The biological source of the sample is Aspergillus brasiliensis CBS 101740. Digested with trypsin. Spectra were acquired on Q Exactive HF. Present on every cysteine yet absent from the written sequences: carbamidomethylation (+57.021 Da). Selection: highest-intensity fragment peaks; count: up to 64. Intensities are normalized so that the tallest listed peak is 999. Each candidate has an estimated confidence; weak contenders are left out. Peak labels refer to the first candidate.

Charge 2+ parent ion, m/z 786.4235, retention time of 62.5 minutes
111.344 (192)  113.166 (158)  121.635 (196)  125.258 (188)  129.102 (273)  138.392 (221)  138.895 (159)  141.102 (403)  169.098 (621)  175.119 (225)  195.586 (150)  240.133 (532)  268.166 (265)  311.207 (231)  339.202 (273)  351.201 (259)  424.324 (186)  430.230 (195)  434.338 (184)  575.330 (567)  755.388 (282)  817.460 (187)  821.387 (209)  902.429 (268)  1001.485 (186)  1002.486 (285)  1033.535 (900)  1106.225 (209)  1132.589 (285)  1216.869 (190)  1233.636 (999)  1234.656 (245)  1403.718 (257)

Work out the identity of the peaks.
175.119 = y1 | 575.330 = y5 | 817.460 = y7 | 1033.535 = y9 | 1132.589 = y10 | 1233.636 = y11 | 169.098 = b2 | 240.133 = b3 | 339.202 = b4 | 755.388 = b8 | 141.102 = a2 | 311.207 = a4 | 268.166 = PAV internal

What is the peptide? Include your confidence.
APAVTVSEIEPGVFR (very strong)

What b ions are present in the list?
b2, b3, b4 and b8.